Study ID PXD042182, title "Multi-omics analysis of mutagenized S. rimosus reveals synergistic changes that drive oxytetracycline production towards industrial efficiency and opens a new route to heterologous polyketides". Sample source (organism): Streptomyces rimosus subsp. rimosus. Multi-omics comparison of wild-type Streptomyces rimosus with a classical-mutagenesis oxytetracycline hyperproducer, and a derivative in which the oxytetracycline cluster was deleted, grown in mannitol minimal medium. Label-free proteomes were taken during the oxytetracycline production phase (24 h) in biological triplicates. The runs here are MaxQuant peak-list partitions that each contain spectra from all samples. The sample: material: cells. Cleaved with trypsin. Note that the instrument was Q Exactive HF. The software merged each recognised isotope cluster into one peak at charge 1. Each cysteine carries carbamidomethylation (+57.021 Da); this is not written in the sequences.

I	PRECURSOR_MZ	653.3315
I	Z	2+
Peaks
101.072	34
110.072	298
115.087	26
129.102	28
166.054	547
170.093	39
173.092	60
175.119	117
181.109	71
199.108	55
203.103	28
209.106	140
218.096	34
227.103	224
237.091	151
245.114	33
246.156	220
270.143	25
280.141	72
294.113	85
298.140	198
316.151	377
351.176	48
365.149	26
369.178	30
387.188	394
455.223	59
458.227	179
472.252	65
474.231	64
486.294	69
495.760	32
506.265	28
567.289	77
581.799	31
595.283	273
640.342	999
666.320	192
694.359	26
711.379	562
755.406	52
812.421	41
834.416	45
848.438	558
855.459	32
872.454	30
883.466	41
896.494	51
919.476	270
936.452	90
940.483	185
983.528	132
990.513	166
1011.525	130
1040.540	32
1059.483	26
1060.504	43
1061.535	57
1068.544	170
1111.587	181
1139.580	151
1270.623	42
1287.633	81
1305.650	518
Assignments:
y1 175.119
y2 246.156
y4 472.252
y6 640.342
y7 711.379
y8 848.438
y9 919.476
y10 990.513
y10++ 495.760
y12++ 581.799
b2 245.114
b3 316.151
b4 387.188
b5 458.227
b6 595.283
b7 666.320
b9 834.416
b11 1060.504
y4-NH3 455.223
y7-NH3 694.359
b2-H2O 227.103
b4-H2O 369.178
a6 567.289
precursor 1305.650
int TA 173.092
int AH-CO 181.109
int AH 209.106
int AAH 280.141
int APE 298.140
int AAAH 351.176
imm H 110.072
Leading candidate: (+42.01)-TTAAAHAPAPEAR
Confidence: 0.99
Mods: acetylation on the N-terminus | Elemental formula: C55H88N18O19 | Calculated mass: 1304.6473 Da | Precursor error: +0.9 ppm | Share of listed intensity explained: 70% | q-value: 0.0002 | From protein: Multidrug resistance protein 3 (bmr7, A0ABY3Z6Y1) | Position in protein: 2-14 | Measured neutral mass: 1304.648 Da | Order not shown by the fragments: P8-A9, P10-E11